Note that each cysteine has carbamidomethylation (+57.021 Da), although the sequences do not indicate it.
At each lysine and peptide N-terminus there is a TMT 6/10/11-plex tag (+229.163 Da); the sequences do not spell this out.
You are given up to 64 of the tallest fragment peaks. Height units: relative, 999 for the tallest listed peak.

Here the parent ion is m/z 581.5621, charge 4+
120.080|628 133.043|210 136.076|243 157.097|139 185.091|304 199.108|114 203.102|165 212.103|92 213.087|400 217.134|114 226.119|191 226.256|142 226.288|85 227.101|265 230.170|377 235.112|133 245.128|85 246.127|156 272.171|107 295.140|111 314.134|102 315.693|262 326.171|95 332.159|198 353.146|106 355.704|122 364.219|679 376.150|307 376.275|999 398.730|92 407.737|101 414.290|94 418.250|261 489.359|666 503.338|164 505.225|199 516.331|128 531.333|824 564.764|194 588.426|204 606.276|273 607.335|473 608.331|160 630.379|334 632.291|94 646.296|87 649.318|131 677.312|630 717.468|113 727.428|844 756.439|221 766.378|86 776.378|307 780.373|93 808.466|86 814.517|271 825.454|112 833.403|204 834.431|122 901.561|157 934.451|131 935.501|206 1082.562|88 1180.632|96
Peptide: CDTAVGTPDYISPEVLK (0.99)
Elemental formula: C97[13C]8H169N21[15N]2O33S | Mass error: +0.4 ppm | Matched intensity: 37% | Bonds covered: 12 of 16 | Precursor neutral mass: 2322.219 Da
Annotation: [(376.275, "y1"), (489.359, "y2"), (588.426, "y3"), (717.468, "y4"), (814.517, "y5"), (901.561, "y6"), (505.225, "b2"), (606.276, "b3"), (677.312, "b4"), (776.378, "b5"), (833.403, "b6"), (934.451, "b7"), (649.318, "a4"), (314.134, "internal-TPD"), (326.171, "internal-PEV"), (376.150, "internal-PDY"), (133.043, "immonium C(cam)"), (136.076, "immonium Y"), (230.170, "whole tag")]

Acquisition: Origin (species): Homo sapiens. Sample details: strain: SaOS-2; material: osteosarcoma cells; tmt mix: MST4 overexpression and empty vector control, three replicates each. Proteolytic enzyme: trypsin. Acquisition details: instrument Orbitrap Fusion, fragmentation HCD.